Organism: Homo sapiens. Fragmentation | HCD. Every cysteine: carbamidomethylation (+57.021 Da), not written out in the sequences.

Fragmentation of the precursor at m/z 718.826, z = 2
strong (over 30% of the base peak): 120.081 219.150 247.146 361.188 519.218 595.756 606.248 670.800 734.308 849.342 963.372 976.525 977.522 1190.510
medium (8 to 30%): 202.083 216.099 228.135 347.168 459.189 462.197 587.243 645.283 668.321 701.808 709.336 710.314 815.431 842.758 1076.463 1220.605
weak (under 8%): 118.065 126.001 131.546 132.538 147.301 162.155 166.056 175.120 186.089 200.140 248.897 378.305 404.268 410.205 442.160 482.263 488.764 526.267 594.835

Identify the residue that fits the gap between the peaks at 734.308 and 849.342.
The gap is 115.034, which matches aspartate (D), residue mass 115.027.

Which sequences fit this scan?
FVNLNDQSGN(+0.98)GDR
Posterior probability: 0.99
Could also be: none in contention

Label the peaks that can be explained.
Imm-F	120.081
y1	175.120
NL-28 internal	200.140
QS internal	216.099
a2	219.150
NL internal	228.135
b2	247.146
y3	347.168
b3	361.188
y4	462.197
y5	519.218
y11-17^2	587.243
y11^2	595.756
y6	606.248
y12^2	645.283
parent-17^2	710.314
y7	734.308
y8	849.342
y9	963.372
y10	1076.463
y11	1190.510

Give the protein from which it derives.
WD repeat-containing protein 20 (WDR20, Q8TBZ3), residues 52 to 64.

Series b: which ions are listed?
b2 and b3.

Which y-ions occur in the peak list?
y1, y3, y4, y5, y6, y7, y8, y9, y10, y11 and y12.